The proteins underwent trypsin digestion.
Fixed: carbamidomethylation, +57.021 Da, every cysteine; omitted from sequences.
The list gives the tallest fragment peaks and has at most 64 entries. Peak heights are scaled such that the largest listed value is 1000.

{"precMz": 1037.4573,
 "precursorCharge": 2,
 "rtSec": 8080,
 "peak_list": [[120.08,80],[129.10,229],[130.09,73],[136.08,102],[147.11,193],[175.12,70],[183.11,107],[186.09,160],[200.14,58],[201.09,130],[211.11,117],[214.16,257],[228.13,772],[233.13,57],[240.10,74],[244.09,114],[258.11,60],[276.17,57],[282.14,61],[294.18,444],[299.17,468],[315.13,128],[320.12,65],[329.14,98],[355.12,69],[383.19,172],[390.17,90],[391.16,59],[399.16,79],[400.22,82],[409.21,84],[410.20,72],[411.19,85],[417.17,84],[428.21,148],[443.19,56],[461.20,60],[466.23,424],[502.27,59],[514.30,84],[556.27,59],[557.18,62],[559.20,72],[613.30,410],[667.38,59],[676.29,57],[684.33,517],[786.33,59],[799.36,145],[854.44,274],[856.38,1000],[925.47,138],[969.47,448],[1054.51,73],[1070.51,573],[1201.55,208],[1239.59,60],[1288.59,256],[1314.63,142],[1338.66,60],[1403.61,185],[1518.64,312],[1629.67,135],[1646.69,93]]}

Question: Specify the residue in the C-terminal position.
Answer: K, lysine.

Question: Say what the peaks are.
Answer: 147.11 is y1 +K, 294.18 is y2 +F, 409.21 is y3 +D, 466.23 is y4 +G, 613.30 is y5 +F, 684.33 is y6 +A, 799.36 is y7 +D, 856.38 is y8 +G, 969.47 is y9 +L, 1070.51 is y10 +T, 1201.55 is y11 +M, 1288.59 is y12 +S, 1403.61 is y13 +D, 1518.64 is y14 +D, 1646.69 is y15 +Q, 228.13 is b2 +LN, 299.17 is b3 +A, 428.21 is b4 +E, 556.27 is b5 +Q, 786.33 is b7 +DD, 129.10 is y1-H2O, 130.09 is y1-NH3, 276.17 is y2-H2O, 1629.67 is y15-NH3, 211.11 is b2-NH3, 282.14 is b3-NH3, 410.20 is b4-H2O, 411.19 is b4-NH3, 200.14 is a2, 400.22 is a4, 186.09 is internal NA, 201.09 is internal AE, 240.10 is internal EQ-H2O, 244.09 is internal QD, 258.11 is internal EQ, 315.13 is internal NAE, 320.12 is internal SMT, 329.14 is internal AEQ, 391.16 is internal GDAF, 443.19 is internal NAEQ, 120.08 is imm(F)

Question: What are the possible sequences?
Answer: LNAEQDDSMTLGDAFGDFK
Confidence: 99%

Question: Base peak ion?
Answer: m/z 856.38 = y8; the last 8 residues (GDAFGDFK), charge 1+.

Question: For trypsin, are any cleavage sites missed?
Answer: It has none.